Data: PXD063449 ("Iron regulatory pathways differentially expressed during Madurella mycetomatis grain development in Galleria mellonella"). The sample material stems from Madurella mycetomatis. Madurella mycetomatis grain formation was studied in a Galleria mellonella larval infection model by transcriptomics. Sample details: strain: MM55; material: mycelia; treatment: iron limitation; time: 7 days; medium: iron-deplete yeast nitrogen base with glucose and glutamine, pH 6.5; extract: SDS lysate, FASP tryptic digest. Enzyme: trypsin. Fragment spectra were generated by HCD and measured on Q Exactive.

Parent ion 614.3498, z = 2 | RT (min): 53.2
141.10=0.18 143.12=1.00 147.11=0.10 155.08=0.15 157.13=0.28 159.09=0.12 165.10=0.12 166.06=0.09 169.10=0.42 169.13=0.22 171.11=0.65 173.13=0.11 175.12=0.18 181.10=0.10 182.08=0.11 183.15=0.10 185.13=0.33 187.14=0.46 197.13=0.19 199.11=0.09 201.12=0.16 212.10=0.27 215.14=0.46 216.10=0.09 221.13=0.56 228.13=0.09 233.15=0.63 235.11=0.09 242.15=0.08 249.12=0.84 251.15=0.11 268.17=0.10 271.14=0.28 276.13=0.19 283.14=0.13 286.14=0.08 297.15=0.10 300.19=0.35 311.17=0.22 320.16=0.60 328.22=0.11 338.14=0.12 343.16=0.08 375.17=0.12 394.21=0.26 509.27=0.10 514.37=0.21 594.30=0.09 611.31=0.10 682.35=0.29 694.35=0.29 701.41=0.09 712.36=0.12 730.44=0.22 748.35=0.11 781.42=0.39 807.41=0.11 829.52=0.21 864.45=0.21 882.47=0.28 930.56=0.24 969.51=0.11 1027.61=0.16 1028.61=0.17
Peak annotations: 233.15 is y2; 171.11 is b2; 228.13 is b3; 343.16 is b4; 682.35 is b7; 781.42 is b8; 882.47 is b9; 215.14 is y2-H2O; 328.22 is y3-H2O; 864.45 is b9-H2O; 143.12 is a2; 286.14 is LGD internal; 311.17 is PNV internal
Peptide call: GLGDKPNVTLTL
Conf.: confident
Mods: none
Calculated mass: 1226.6871 Da
Precursor error: -1.6 ppm
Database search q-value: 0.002
Protein's organism: Madurella mycetomatis
Observed mass: 1226.685 Da
Specificity: one end was not made by the enzyme
Order not fixed by the main ion series: G1-L2, K5-N7, T11-L12